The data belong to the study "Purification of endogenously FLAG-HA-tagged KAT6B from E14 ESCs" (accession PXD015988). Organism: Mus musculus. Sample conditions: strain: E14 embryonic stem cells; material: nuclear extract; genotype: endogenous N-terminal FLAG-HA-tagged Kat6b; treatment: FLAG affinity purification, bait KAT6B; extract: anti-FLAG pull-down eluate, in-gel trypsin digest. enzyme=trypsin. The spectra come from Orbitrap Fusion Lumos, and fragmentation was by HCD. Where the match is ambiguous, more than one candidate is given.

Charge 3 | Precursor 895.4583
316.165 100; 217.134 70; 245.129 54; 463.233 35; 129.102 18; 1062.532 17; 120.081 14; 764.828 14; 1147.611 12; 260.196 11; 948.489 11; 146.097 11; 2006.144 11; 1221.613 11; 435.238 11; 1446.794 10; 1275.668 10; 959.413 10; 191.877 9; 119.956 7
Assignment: (+26.02)-AFAFVTFADDKVAQSLC(+57.02)GEDLIIK
Chance of being right: 40%
Not ruled out: anything else 60%
Annotated peaks: 316.165 [b3+], 217.134 [a2+], 245.129 [b2+], 463.233 [b4+], 129.102 [y1-H2O+], 120.081 [imm(F)], 1147.611 [y10+], 260.196 [y2+], 1221.613 [b11-H2O+], 435.238 [a4+], 1275.668 [y11+]